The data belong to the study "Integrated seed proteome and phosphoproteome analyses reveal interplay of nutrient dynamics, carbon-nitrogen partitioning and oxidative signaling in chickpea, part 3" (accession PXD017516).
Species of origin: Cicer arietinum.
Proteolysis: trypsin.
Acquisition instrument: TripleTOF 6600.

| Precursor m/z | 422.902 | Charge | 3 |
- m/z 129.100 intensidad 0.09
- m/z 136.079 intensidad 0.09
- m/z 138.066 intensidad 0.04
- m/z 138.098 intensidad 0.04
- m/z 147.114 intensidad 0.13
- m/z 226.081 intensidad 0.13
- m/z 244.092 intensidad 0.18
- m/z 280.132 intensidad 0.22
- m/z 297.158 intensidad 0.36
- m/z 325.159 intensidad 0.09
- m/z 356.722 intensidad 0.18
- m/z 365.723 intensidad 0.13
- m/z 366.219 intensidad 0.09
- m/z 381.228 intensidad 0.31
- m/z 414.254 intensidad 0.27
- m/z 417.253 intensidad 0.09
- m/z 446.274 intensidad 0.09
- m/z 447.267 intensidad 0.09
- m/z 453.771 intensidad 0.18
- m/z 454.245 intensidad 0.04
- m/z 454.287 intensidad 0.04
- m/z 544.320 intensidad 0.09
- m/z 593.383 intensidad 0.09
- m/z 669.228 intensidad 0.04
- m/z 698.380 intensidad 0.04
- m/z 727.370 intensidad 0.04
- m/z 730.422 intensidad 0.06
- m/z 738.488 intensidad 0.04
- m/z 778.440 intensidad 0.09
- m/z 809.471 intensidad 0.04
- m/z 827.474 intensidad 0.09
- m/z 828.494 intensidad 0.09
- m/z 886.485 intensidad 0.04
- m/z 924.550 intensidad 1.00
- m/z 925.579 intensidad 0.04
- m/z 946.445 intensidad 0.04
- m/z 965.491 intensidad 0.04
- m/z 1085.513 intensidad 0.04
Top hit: ENVPPHLVPHK
Posterior probability: 0.99
Molecular formula: C58H91N17O15
Bond coverage: 7 of 10
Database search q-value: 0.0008
Protein: Glucose-6-phosphate isomerase (LOC101502187, A0A1S2XHA3)
Taxon: Cicer arietinum
Neutral mass: 1265.684 Da
Order taken from the database: E1-N2, L7-V8, P9-H10
Fragment matches:
- m/z 129.100 intensidad 0.09 <unassigned>
- m/z 136.079 intensidad 0.09 <unassigned>
- m/z 138.066 intensidad 0.04 <unassigned>
- m/z 138.098 intensidad 0.04 <unassigned>
- m/z 147.114 intensidad 0.13 <y1>
- m/z 226.081 intensidad 0.13 <b2-H2O>
- m/z 244.092 intensidad 0.18 <b2>
- m/z 280.132 intensidad 0.22 <unassigned>
- m/z 297.158 intensidad 0.36 <unassigned>
- m/z 325.159 intensidad 0.09 <b3-H2O>
- m/z 356.722 intensidad 0.18 <unassigned>
- m/z 365.723 intensidad 0.13 <y6²⁺>
- m/z 366.219 intensidad 0.09 <unassigned>
- m/z 381.228 intensidad 0.31 <y3>
- m/z 414.254 intensidad 0.27 <y7²⁺>
- m/z 417.253 intensidad 0.09 <unassigned>
- m/z 446.274 intensidad 0.09 <unassigned>
- m/z 447.267 intensidad 0.09 <unassigned>
- m/z 453.771 intensidad 0.18 <unassigned>
- m/z 454.245 intensidad 0.04 <unassigned>
- m/z 454.287 intensidad 0.04 <unassigned>
- m/z 544.320 intensidad 0.09 <unassigned>
- m/z 593.383 intensidad 0.09 <y5>
- m/z 669.228 intensidad 0.04 <unassigned>
- m/z 698.380 intensidad 0.04 <unassigned>
- m/z 727.370 intensidad 0.04 <unassigned>
- m/z 730.422 intensidad 0.06 <unassigned>
- m/z 738.488 intensidad 0.04 <unassigned>
- m/z 778.440 intensidad 0.09 <unassigned>
- m/z 809.471 intensidad 0.04 <unassigned>
- m/z 827.474 intensidad 0.09 <unassigned>
- m/z 828.494 intensidad 0.09 <unassigned>
- m/z 886.485 intensidad 0.04 <b8>
- m/z 924.550 intensidad 1.00 <y8>
- m/z 925.579 intensidad 0.04 <unassigned>
- m/z 946.445 intensidad 0.04 <unassigned>
- m/z 965.491 intensidad 0.04 <unassigned>
- m/z 1085.513 intensidad 0.04 <unassigned>